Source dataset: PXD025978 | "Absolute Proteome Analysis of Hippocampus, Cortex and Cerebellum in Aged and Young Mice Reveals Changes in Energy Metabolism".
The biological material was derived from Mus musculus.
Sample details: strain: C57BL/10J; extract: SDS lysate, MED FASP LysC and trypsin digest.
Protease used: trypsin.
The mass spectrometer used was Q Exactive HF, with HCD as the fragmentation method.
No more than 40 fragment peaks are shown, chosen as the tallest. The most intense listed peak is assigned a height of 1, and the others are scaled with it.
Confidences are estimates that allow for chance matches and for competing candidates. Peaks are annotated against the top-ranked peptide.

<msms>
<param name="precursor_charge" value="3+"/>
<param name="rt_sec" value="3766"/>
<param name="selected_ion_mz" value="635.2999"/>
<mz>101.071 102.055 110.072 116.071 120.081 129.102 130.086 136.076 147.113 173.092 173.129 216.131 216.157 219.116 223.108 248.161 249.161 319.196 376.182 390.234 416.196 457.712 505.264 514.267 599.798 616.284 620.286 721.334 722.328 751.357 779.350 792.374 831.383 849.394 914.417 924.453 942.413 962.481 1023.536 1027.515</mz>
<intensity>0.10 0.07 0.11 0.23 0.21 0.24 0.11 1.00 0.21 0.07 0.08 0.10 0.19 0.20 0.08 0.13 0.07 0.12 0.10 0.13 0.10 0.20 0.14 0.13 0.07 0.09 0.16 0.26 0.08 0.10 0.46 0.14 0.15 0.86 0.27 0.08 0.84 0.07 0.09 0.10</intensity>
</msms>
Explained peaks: Imm-Y 136.076, y9+ 849.394, b7+ 942.413, b6+ 779.350, a7+ 914.417, y7+ 721.334, y1-H2O+ 129.102, y2-NH3++ 116.071, y1+ 147.113, y6+ 620.286, y9-H2O+ 831.383, y8+ 792.374, y5+ 505.264, y4+ 390.234, y2+ 248.161, y3+ 319.196, y1-NH3+ 130.086, y9-H2O++ 416.196, a6+ 751.357, b5+ 616.284, y10+ 962.481, a1+ 102.055, internal AT 173.092
Match: ENRLCYYIGATDDAATK
ID confidence: 0.99
Alternative assignments: none
PTMs: none; Elemental formula: C81H126N22O29S; Monoisotopic mass: 1902.8782 Da; Bond coverage: 12 of 16; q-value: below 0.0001